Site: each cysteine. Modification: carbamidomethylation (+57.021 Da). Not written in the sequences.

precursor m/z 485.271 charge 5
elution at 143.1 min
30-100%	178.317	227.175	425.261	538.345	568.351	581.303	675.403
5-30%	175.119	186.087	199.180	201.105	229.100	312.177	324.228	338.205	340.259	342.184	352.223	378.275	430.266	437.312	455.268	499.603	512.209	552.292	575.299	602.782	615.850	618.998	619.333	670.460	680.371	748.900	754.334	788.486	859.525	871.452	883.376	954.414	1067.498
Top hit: ILLPMISGTHELEEALHLIHR (50%); or ILLPMISGTHELEEALHLLHR (50%)
Precursor neutral mass: 2421.319 Da
Ion assignments (first sequence): 581.303 y15^3+ | 538.345 y4 | 675.403 y5 | 425.261 y3 | 227.175 b2 | 568.351 b5 | 338.205 y5^2+ | 499.603 y12^3+ | 437.312 b4 | 175.119 y1 | 340.259 b3 | 619.333 y16^3+ 13C | 342.184 int. LPM | 552.292 y14^3+ | 199.180 a2 | 455.268 int. LLPM | 229.100 int. PM | 680.371 y11^2+ | 615.850 y10^2+ | 618.998 y16^3+ | 324.228 int. LLP | 748.900 y12^2+ | 312.177 y2 | 201.105 int. PM-CO | 871.452 y15^2+ | 788.486 y6 | 430.266 y7^2+ | 859.525 y7

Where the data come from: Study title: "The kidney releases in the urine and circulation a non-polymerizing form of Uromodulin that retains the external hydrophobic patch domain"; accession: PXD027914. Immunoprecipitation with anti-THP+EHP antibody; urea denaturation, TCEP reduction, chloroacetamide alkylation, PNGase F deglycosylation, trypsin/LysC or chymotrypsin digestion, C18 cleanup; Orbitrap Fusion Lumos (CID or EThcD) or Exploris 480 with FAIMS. Sample conditions: organism: Homo sapiens; method: Orbitrap Fusion Lumos, trypsin digest, EThcD. Enzyme: trypsin. MS2 fragmentation method: HCD.